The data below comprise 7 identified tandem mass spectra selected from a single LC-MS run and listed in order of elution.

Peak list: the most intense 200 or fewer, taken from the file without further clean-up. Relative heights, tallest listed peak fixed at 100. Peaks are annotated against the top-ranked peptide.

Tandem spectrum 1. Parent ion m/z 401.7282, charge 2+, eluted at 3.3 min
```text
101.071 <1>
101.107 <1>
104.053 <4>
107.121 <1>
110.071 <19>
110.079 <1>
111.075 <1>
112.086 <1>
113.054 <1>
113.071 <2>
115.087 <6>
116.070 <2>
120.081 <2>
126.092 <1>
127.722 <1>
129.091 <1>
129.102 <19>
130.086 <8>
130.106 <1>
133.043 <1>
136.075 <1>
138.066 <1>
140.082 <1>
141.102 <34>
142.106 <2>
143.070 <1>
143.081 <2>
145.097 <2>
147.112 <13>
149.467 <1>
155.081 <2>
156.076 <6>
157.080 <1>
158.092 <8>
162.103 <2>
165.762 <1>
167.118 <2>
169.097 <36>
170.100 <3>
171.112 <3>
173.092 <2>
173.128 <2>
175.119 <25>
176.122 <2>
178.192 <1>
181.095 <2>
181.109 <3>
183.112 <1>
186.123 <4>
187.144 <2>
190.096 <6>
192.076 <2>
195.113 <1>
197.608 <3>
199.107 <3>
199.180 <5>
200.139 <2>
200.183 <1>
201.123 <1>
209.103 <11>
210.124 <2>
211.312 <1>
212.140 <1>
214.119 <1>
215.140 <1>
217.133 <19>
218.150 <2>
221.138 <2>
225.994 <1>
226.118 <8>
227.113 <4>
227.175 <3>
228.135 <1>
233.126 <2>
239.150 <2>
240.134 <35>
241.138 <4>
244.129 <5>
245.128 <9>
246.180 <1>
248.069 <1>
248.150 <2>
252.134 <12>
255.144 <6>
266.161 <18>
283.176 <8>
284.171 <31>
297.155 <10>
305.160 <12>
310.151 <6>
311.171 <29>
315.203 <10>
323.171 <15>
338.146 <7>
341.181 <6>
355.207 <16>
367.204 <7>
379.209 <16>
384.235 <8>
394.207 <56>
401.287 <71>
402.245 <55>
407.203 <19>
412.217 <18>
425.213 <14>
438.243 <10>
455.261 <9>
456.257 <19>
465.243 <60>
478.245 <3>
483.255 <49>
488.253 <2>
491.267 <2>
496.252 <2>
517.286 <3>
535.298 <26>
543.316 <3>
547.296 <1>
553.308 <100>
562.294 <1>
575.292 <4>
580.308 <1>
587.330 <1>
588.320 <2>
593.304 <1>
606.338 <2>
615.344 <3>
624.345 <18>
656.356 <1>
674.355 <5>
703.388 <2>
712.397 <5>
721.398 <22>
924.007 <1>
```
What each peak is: y1 +K = 147.112, y2 +A = 218.150, y3 +P = 315.203, y5 +DI = 543.316, y6 +M = 674.355, b4 = 488.253, y1-H2O = 129.102, y1-NH3 = 130.086, y2-H2O = 200.139, y2-NH3 = 201.123, a1 = 101.107, Imm-M = 104.053, y1-H2O+i = 130.106
Peptide: KMDIPAK
Posterior probability: 0.90
Mods: none; Precursor error: -0.0 ppm; Explained intensity: 6%

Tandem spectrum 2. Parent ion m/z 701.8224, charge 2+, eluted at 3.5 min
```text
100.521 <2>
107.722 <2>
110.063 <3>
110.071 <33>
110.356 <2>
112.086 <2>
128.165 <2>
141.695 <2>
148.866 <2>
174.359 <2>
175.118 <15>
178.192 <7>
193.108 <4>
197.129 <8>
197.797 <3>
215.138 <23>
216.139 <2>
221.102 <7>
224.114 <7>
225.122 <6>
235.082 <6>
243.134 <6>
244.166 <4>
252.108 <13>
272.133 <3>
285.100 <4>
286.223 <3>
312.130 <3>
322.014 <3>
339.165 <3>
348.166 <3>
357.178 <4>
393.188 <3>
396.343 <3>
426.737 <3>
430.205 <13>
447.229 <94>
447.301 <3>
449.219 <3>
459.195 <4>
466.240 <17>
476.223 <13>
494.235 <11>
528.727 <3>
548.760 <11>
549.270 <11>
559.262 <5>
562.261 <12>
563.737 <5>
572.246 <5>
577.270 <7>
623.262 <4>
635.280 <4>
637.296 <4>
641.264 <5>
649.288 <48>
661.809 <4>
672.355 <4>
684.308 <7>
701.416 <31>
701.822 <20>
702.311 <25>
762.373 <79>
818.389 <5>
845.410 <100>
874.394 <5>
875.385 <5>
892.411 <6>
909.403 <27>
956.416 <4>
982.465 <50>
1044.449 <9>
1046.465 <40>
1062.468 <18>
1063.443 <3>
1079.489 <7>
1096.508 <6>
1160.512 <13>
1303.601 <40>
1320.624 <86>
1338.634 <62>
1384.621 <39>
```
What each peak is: y1 +R = 175.118, y4 +TGN = 447.229, y5 +D = 562.261, y6 +S = 649.288, y7 +L = 762.373, y8 +M[+15.9949] = 909.403, y9 +H = 1046.465, y10 +N = 1160.512, y11²⁺ +L = 637.296, b2 +EL = 243.134, b3 +N = 357.178, b4 +H = 494.235, b5 +M[+15.9949] = 641.264, b8 +LSD = 956.416, y2-NH3 = 272.133, y4-NH3 = 430.205, y8-CH4SO = 845.410, y9-CH4SO = 982.465, y10-CH4SO = 1096.508, y10-NH3²⁺ = 572.246, b2-H2O = 225.122, b3-H2O = 339.165, b4-H2O = 476.223, b5-CH4SO = 577.270, b5-H2O = 623.262, b8-CH4SO = 892.411, a2 = 215.138, a4 = 466.240, parent²⁺ = 701.822, NH-CO internal = 224.114, NH internal = 252.108, HM[+15.9949] internal = 285.100, Imm-H = 110.071, Imm-R-NH3 = 112.086, a2+i = 216.139
Peptide: ELNHM[+15.9949]LSDTGNR
Posterior probability: 0.99
Mods: oxidation on M5; Precursor error: -0.3 ppm; Explained intensity: 60%

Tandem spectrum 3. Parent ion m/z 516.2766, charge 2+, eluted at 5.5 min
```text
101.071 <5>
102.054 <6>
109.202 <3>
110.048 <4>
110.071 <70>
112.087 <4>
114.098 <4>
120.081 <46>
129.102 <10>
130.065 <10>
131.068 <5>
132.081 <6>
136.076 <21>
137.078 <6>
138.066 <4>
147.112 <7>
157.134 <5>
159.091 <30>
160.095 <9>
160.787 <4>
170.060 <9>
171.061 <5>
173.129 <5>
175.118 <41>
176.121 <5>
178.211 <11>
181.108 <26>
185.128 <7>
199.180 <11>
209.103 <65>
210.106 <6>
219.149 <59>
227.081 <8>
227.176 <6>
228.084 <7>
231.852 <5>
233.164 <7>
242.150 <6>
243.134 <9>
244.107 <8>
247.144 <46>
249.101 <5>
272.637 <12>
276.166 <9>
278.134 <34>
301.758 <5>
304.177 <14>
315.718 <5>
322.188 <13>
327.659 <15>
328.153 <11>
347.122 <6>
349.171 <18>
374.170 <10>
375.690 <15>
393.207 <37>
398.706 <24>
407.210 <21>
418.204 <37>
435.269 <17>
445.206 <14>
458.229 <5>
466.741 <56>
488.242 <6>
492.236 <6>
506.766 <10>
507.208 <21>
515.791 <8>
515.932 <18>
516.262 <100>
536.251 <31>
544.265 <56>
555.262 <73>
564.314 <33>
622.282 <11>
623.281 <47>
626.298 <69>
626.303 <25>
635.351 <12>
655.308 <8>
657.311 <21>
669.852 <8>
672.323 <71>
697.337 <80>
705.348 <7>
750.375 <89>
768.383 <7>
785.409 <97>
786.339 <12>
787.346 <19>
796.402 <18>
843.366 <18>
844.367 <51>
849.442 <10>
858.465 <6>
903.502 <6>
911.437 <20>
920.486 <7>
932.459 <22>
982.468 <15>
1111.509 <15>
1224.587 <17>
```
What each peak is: y1 +R = 175.118, y2 +T = 276.166, y3 +M = 407.210, y4 +H = 544.265, y4²⁺ = 272.637, y5 +Q = 672.323, y6 +L = 785.409, y6²⁺ = 393.207, y7²⁺ +F = 466.741, b2 +VF = 247.144, y5-H2O²⁺ = 327.659, y5-NH3²⁺ = 328.153, y6-NH3 = 768.383, y7-NH3²⁺ = 458.229, a2 = 219.149, Imm-Q = 101.071, Imm-H = 110.071, Imm-R-NH3 = 112.087, Imm-F = 120.081, y1+i = 176.121
Peptide: VFLQHMTR
Posterior probability: 0.99
Mods: none; Precursor error: +0.4 ppm; Explained intensity: 31%

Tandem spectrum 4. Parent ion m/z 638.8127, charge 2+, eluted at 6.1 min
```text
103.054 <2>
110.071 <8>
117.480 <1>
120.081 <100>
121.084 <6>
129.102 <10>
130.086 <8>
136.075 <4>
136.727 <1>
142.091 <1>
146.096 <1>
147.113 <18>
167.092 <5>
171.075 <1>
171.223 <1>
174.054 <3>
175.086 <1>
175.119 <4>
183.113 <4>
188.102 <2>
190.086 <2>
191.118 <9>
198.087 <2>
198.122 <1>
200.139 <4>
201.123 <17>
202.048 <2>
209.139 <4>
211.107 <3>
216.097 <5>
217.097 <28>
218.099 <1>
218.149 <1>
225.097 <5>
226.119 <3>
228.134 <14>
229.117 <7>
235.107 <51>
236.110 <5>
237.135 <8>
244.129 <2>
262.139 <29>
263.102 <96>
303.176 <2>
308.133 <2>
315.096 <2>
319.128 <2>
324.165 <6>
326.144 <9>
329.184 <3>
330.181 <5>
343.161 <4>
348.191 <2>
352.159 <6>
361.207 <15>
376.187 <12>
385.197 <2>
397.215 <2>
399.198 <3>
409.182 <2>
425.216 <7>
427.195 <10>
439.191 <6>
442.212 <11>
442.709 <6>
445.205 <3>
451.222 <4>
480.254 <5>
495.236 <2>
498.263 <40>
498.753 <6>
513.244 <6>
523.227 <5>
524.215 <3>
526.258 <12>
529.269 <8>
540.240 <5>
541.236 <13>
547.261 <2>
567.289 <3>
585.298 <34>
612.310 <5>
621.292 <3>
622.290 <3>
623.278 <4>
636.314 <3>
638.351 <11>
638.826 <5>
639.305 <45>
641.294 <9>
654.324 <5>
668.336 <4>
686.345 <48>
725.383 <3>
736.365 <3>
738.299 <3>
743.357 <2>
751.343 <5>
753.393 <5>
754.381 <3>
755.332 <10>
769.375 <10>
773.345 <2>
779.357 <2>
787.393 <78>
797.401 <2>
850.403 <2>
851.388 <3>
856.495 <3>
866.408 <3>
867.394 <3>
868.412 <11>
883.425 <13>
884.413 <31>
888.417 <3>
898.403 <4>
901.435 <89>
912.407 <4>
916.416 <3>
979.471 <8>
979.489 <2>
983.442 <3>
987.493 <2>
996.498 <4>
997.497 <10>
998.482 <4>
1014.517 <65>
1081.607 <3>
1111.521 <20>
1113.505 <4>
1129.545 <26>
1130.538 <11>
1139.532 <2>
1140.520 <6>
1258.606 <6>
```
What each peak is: y1 +K = 147.113, y2 +D = 262.139, y3 +V = 361.207, y4 +H = 498.263, y5 +S = 585.298, y6 +T = 686.345, y7 +T = 787.393, y8 +N = 901.435, y8²⁺ = 451.222, y9 +L = 1014.517, y10 +D = 1129.545, b2 +FD = 263.102, b3 +L = 376.187, b7 = 779.357, b8 +H = 916.416, y1-H2O = 129.102, y1-NH3 = 130.086, y2-H2O = 244.129, y4-H2O = 480.254, y5-H2O = 567.289, y6-H2O = 668.336, y7-H2O = 769.375, y7-H2O²⁺ = 385.197, y8-H2O = 883.425, y8-NH3 = 884.413, y8-H2O²⁺ = 442.212, y8-NH3²⁺ = 442.709, y9-NH3 = 997.497, y9-H2O²⁺ = 498.753, b8-H2O = 898.403, a2 = 235.107, a3 = 348.191, a8 = 888.417, NT-CO internal = 188.102, NT-H2O internal = 198.087, LN-CO internal = 200.139, DL-CO internal = 201.123, HV-CO internal = 209.139, NT internal = 216.097, SH internal = 225.097, LN internal = 228.134, DL internal = 229.117, HV internal = 237.135, TSH-H2O internal = 308.133, SHV internal = 324.165, TSH internal = 326.144, LNT internal = 329.184, DLN internal = 343.161, HVD internal = 352.159, TSHV internal = 425.216, TTSH internal = 427.195, SHVD internal = 439.191, Imm-H = 110.071, Imm-F = 120.081, Imm-F+i = 121.084, a2+i = 236.110
Peptide: FDLNTTSHVDK
Posterior probability: 0.99
Mods: none; Precursor error: +1.0 ppm; Explained intensity: 71%

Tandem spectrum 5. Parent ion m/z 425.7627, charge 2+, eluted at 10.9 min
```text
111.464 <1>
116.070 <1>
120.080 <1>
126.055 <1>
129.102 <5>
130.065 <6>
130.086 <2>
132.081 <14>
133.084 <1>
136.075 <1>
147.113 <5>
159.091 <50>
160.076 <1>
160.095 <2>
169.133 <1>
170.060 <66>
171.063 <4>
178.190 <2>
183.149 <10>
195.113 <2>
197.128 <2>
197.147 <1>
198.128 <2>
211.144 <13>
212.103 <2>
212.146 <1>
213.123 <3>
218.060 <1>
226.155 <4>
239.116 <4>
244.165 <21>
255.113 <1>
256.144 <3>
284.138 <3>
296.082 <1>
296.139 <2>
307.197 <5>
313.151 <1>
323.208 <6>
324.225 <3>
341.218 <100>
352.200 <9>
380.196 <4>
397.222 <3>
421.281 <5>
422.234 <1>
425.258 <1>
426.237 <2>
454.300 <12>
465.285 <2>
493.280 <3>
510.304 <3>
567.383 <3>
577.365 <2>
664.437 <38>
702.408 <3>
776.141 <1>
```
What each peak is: y1 +K = 147.113, y2 +P = 244.165, y3 +P = 341.218, y4 +L = 454.300, y5 +L = 567.383, y6 +P = 664.437, b2 +WP = 284.138, b3 +L = 397.222, b4 +L = 510.304, y1-H2O = 129.102, y1-NH3 = 130.086, y2-H2O = 226.155, y3-H2O = 323.208, a2 = 256.144, PL-CO internal = 183.149, PP internal = 195.113, PL internal = 211.144, PLL internal = 324.225, PLLP internal = 421.281, Imm-W = 159.091, Imm-W+i = 160.095, PL internal+i = 212.146
Peptide: WPLLPPK
Posterior probability: 0.99
Mods: none; Precursor error: -0.5 ppm; Explained intensity: 66%

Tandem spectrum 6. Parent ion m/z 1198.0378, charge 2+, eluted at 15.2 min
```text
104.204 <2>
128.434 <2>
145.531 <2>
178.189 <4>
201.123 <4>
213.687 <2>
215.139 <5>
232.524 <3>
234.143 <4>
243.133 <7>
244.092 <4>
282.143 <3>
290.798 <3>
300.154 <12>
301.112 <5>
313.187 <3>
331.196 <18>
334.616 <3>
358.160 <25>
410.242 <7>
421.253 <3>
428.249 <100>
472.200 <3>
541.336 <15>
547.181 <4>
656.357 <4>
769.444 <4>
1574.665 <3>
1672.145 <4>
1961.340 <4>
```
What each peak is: y2 +SK = 234.143, y3 +P = 331.196, y4 +P = 428.249, y5 +L = 541.336, y6 +D = 656.357, y7 +I = 769.444, b2 +IE = 243.133, b3 +D = 358.160, y3-H2O = 313.187, y4-H2O = 410.242, a2 = 215.139, NE internal = 244.092, PPS internal = 282.143, NEG internal = 301.112, EDLN internal = 472.200
Peptide: IEDLNEGMDFDTMDIDLPPSK
Posterior probability: 0.90
Mods: none; Precursor error: +0.1 ppm; Explained intensity: 79%

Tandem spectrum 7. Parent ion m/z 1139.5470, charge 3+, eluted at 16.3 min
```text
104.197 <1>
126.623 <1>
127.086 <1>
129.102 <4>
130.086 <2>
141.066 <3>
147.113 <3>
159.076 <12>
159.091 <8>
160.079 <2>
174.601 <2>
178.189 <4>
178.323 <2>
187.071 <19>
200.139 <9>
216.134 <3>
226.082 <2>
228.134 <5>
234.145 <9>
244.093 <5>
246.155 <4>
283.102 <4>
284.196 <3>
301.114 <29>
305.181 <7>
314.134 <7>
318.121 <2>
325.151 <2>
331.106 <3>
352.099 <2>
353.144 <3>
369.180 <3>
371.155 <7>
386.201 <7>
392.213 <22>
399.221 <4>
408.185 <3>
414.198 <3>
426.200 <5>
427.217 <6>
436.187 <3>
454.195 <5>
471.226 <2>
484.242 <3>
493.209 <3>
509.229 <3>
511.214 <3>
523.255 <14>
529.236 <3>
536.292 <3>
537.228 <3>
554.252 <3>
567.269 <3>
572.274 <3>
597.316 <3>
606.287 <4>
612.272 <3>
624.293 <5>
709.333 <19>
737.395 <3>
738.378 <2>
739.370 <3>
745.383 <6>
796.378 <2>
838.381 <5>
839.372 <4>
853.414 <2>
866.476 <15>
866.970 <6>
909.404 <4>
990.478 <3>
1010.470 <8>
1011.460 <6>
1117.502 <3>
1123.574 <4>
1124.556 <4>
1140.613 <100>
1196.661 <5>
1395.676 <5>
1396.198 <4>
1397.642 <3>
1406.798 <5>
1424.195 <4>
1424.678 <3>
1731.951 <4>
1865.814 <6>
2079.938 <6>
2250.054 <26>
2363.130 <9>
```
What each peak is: y1 +K = 147.113, y2 +S = 234.145, y3 +A = 305.181, y4 +S = 392.213, y5 +M = 523.255, y6 +W = 709.333, y7 +E = 838.381, y8 +A = 909.404, y9 +T = 1010.470, b2 +GE = 187.071, b3 +N = 301.114, b4 +L = 414.198, b5 +G = 471.226, b6 +T = 572.274, y1-H2O = 129.102, y1-NH3 = 130.086, y2-H2O = 216.134, b3-H2O = 283.102, b5-NH3 = 454.195, b6-H2O = 554.252, b7-NH3 = 612.272, a2 = 159.076, a4 = 386.201, NL-CO internal = 200.139, EN-H2O internal = 226.082, NL internal = 228.134, EN internal = 244.093, LIG internal = 284.196, PTD internal = 314.134, GPTD internal = 371.155, DLIG internal = 399.221, PTDL internal = 427.217, Imm-W = 159.091, a2+i = 160.079
Peptide: GENLGTGPTDLIGLTIC[+57.0215]GHNC[+57.0215]LLTAEWMSASK
Posterior probability: 0.90
Mods: carbamidomethylation on C17 and carbamidomethylation on C21; Precursor error: -0.5 ppm; Explained intensity: 43%

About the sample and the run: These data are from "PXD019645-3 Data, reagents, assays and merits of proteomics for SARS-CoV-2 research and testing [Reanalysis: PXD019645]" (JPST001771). Experimental condition: material: cells. Protein cleavage by trypsin. Analysis was carried out on Orbitrap Fusion Lumos.